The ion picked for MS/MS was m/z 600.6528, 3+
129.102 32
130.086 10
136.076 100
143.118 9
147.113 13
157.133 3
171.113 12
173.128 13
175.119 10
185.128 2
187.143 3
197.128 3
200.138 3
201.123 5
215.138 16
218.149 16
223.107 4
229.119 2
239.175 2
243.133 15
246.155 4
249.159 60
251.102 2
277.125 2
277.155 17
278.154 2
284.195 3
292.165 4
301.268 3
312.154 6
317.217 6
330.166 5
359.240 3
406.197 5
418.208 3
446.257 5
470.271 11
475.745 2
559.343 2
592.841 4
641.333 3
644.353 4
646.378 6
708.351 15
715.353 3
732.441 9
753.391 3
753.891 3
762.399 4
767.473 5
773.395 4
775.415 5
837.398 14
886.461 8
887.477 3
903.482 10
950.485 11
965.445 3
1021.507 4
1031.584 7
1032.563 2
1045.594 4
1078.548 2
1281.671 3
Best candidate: YLELSYKQESIEVAK
How sure: 99%
Formula: C82H130N18O27; Mass error: +0.7 ppm; Matched intensity: 72%; Bond coverage: 12 of 14; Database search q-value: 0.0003; Observed mass: 1798.937 Da; Residues whose order the peaks leave open: Y1-L2, S5-Y6
Explained peaks: 129.102 y1-18; 130.086 y1-17; 136.076 immonium Y; 143.118 int VA-28; 147.113 y1; 171.113 int VA; 200.138 y2-18; 201.123 y2-17; 215.138 int LE-28; 218.149 y2; 223.107 int SY-28; 229.119 int EV; 243.133 int LE; 249.159 a2; 251.102 int SY; 277.155 b2; 292.165 int YK; 312.154 int ELS-18; 317.217 y3; 330.166 int ELS; 406.197 b3; 446.257 y4; 559.343 y5; 641.333 y11^2+; 646.378 y6; 753.391 y13-18^2+; 753.891 y13-17^2+; 762.399 y13^2+; 775.415 y7; 886.461 y8-17; 903.482 y8; 1031.584 y9; 1281.671 y11

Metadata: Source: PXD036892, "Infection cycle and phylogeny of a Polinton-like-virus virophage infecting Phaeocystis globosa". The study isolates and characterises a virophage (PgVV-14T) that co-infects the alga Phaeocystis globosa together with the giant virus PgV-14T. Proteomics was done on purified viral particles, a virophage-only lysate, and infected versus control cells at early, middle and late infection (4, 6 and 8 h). Sample conditions: method: Q Exactive HF. The digest was prepared with trypsin. Method used for fragmentation: HCD.